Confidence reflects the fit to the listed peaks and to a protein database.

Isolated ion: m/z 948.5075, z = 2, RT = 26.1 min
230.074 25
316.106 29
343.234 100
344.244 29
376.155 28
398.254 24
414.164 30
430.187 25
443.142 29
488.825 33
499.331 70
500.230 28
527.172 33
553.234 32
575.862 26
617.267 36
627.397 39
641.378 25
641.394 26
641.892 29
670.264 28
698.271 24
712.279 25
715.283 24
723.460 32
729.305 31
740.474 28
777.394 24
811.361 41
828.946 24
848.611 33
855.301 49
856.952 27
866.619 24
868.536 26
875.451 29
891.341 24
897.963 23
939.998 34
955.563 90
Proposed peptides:
1. LAGEEDNVISQIQRPVK - near certain, 99%
PTMs: none
Molecular formula: C81H138N24O28
Precursor mass error: -5.7 ppm
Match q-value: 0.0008
Cleavage: one end was not made by the enzyme
Stretches of unproven order: L1-E5, V8-I9, P15-V16
Fragment assignments: 343.234 -> y3 | 955.563 -> y8 | 499.331 -> y4 | 811.361 -> b8-NH3 | 627.397 -> y5 | 939.998 -> prec-NH3(2+) | 723.460 -> y6-NH3 | 729.305 -> b7 | 875.451 -> b16(2+) | 740.474 -> y6 | 500.230 -> b5 | 868.536 -> y7 | 575.862 -> y10-NH3(2+) | 641.378 -> y11(2+) | 712.279 -> b7-NH3 | 230.074 -> internal DN | 777.394 -> b14(2+)

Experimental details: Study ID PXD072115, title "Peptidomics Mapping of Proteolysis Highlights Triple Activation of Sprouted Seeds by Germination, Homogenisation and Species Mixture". Endogenous peptides loaded on EvoTips; EvoSep One 30 samples-per-day method on a C18 Endurance column (15 cm), 44 min gradient; timsTOF Pro positive mode with TIMS and PASEF data-dependent acquisition, m/z 100-1700. Instrument of acquisition: timsTOF Pro.